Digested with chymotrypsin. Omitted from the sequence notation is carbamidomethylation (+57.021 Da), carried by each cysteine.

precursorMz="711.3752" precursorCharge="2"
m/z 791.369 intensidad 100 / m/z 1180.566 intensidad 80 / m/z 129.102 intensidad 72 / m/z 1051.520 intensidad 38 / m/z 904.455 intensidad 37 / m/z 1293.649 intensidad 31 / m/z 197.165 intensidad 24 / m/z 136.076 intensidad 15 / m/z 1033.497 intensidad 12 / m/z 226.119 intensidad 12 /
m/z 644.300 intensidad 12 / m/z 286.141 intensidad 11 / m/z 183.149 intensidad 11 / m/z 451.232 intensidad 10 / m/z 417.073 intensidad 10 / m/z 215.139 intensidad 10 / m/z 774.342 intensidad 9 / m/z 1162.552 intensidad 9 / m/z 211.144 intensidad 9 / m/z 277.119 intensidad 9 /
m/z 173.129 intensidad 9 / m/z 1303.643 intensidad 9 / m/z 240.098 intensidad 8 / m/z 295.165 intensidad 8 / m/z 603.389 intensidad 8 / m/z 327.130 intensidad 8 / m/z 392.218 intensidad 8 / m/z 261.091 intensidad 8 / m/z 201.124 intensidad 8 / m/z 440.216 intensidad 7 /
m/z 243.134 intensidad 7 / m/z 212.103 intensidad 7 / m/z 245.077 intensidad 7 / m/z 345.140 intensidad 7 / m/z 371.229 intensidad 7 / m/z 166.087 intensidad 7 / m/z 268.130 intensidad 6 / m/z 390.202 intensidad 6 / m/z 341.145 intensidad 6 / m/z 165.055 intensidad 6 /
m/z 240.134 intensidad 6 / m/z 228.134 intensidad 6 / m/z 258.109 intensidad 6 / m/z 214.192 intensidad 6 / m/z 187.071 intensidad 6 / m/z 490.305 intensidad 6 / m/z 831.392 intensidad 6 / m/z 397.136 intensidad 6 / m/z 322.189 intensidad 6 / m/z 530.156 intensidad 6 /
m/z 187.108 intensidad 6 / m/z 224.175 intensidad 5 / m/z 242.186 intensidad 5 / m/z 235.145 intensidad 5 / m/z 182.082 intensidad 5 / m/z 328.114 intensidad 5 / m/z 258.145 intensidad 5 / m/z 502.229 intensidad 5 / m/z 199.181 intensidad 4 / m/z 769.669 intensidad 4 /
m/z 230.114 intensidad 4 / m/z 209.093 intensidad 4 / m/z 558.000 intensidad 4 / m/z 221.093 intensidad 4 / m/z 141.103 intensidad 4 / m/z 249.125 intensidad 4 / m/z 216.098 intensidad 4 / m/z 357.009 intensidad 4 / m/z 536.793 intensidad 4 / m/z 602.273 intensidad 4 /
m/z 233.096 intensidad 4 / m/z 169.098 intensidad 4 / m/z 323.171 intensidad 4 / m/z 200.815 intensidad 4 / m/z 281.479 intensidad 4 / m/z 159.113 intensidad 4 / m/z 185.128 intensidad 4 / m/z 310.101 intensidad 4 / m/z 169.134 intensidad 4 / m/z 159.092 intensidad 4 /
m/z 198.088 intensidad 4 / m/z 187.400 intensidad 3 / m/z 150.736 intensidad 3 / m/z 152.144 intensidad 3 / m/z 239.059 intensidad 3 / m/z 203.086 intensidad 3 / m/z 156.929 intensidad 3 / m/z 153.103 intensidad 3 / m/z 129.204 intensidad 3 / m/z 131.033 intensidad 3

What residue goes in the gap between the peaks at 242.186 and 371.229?
Delta = 129.043; match: glutamate (E) (residue mass 129.043).

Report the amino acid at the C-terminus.
Phenylalanine (F)

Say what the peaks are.
166.087 (y1 +F), 322.189 (y2 +R), 451.232 (y3 +E), 791.369 (y6 +PNE), 904.455 (y7 +L), 1051.520 (y8 +F), 1180.566 (y9 +E), 1293.649 (y10 +I), 242.186 (b2 +KI), 371.229 (b3 +E), 774.342 (y6-NH3), 1162.552 (y9-H2O), 224.175 (b2-H2O), 214.192 (a2), 183.149 (internal LP-CO), 211.144 (internal LP), 212.103 (internal PN), 215.139 (internal IE-CO), 243.134 (internal IE), 249.125 (internal EF-CO), 277.119 (internal EF), 341.145 (internal PNE), 390.202 (internal IEF)

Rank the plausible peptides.
KIEFLPNEERF
Posterior probability: 0.99

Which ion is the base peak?
At m/z 791.369 the ion is y6, which denotes the last 6 residues (PNEERF), charge 1+.

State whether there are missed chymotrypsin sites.
Missed cleavage count: 1; located after F4.

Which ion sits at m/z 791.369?
The peak at m/z 791.369 comes from y6, that is, the last 6 residues (PNEERF), charge 1+.

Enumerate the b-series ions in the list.
b2 and b3.